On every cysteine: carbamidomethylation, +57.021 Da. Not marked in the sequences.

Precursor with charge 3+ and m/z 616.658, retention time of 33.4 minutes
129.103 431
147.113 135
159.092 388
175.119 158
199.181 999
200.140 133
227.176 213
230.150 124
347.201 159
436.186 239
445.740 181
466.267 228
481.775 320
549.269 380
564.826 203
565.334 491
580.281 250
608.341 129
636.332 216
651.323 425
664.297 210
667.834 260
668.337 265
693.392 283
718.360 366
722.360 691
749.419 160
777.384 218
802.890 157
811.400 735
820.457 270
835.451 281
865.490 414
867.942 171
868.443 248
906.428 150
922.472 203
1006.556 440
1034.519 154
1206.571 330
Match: IIWTKGDKELDLCEK (confidence 99%)
Formula: C82H134N20O26S
Theoretical neutral mass: 1846.9499 Da
Matched intensity: 52%
Backbone bonds with an ion: 12 of 14
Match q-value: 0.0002
Precursor neutral mass: 1846.952 Da
Labelled peaks: 199.181 = a2 | 811.400 = y13(2+) | 129.103 = y1-18 | 159.092 = immonium W | 549.269 = y4 | 718.360 = y12(2+) | 1206.571 = y10 | 668.337 = y11(2+) 13C | 667.834 = y11(2+) | 868.443 = y14(2+) 13C | 436.186 = y3 | 777.384 = y6 | 227.176 = b2 | 664.297 = y5 | 867.942 = y14(2+) | 802.890 = y13-17(2+) | 1034.519 = y8 | 906.428 = y7 | 147.113 = y1 | 230.150 = int. TK

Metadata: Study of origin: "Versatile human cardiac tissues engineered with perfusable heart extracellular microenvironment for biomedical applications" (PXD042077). Source species: Sus scrofa domesticus. Recorded for this sample: material: decellularized heart extracellular matrix hydrogel. Digestion was done with trypsin. Spectra were acquired by HCD fragmentation; the instrument was Q Exactive HF.